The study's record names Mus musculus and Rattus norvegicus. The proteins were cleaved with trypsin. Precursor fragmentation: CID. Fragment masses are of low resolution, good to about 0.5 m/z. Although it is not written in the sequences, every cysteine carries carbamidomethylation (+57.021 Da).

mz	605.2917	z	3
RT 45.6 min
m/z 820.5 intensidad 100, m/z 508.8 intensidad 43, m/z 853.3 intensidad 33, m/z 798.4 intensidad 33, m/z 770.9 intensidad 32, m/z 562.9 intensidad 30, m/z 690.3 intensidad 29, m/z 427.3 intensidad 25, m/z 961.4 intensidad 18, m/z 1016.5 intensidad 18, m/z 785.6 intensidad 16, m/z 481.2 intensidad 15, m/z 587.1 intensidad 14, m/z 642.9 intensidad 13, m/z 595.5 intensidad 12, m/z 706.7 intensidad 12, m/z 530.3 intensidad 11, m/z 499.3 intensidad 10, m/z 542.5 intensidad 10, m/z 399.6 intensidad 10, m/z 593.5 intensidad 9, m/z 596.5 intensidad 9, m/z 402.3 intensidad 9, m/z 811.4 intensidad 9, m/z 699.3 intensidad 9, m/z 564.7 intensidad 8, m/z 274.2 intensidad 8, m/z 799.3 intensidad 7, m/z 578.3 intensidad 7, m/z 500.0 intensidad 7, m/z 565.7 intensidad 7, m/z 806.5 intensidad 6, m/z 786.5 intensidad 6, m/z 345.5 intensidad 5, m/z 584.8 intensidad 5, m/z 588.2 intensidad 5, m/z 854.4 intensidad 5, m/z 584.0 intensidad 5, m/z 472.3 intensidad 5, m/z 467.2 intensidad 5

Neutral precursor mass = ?
Neutral mass: 1812.853 Da; formula: (m/z − 1.00728) × 3.

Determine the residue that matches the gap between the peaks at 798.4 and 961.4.
The distance between the peaks is 163.0, which fits the residue mass of tyrosine (Y), 163.1.

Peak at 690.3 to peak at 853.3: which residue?
The gap amounts to 163.0; the matching residue is tyrosine (Y) at residue mass 163.1.

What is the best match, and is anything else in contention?
VRAEDAGVYYCQQVR
Estimated confidence: high, 99%

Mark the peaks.
- 274.2: y2
- 345.5: y5^2
- 399.6: b8^2
- 402.3: y3
- 427.3: y6^2
- 472.3: b9-H2O^2
- 481.2: b9^2
- 508.8: y7^2
- 530.3: y4
- 562.9: b10^2
- 587.1: y9^2
- 642.9: b11^2
- 690.3: y5
- 699.3: b7
- 706.7: b12^2
- 770.9: b13^2
- 798.4: b8
- 799.3: b8 iso1
- 811.4: b14-H2O^2
- 820.5: b14^2
- 853.3: y6
- 854.4: y6 iso1
- 961.4: b9
- 1016.5: y7

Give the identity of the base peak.
m/z 820.5 represents b14^2, namely the first 14 residues (VRAEDAGVYYCQQV), charge 2+.